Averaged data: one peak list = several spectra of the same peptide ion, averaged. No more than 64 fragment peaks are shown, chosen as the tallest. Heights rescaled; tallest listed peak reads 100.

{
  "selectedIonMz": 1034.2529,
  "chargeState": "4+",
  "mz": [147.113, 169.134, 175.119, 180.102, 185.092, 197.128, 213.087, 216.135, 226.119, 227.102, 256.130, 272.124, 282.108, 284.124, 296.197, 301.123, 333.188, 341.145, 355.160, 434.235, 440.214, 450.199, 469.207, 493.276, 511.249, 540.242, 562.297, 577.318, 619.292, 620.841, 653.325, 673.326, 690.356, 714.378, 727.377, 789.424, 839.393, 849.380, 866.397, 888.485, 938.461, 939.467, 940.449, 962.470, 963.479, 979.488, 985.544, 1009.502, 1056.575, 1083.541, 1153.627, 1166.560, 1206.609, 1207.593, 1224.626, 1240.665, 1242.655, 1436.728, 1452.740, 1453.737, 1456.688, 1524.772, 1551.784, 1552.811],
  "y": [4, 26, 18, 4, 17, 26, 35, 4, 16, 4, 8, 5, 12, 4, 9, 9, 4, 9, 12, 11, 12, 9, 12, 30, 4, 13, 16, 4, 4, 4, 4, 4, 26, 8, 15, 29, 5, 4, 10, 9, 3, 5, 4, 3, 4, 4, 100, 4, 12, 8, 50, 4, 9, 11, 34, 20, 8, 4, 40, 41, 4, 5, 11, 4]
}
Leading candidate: SKPVSTNPEN[Deamidated]VAPQTPEQN[Deamidated]AIADGYAPDSPAPVVQQTSAR
Conf.: 0.65
Other candidates: SKPVSTNPENVAPQ[Deamidated]TPEQN[Deamidated]AIADGYAPDSPAPVVQQTSAR 0.15
Too few site-determining ions to place the modification firmly.
Protein match: Outer membrane protein TolC (tolC, P02930)
Fragment assignments, assuming the first: y1+ (175.119); y3+ (333.188); y4+ (434.235); y5+ (562.297); y6+ (690.356); y7+ (789.424); y8+ (888.485); y9+ (985.544); y9++ (493.276); y10+ (1056.575); y11+ (1153.627); y11++ (577.318); y12+ (1240.665); y12++ (620.841); y14+ (1452.740); b2+ (216.135); b7+ (714.378); b15+ (1551.784); y6-NH3+ (673.326); b12-H2O+ (1207.593); b13-NH3++ (653.325); internal-PV-CO (169.134); internal-SP (185.092); internal-PV (197.128); internal-PD (213.087); internal-PQ (226.119); internal-PE (227.102); internal-SPA (256.130); internal-APD (284.124); internal-PVV (296.197); internal-NPE (341.145); internal-PEQ (355.160); y14+ isotope (1453.737); b15+ isotope (1552.811)

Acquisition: Material from Escherichia coli was analysed. MS2 fragmentation method: HCD.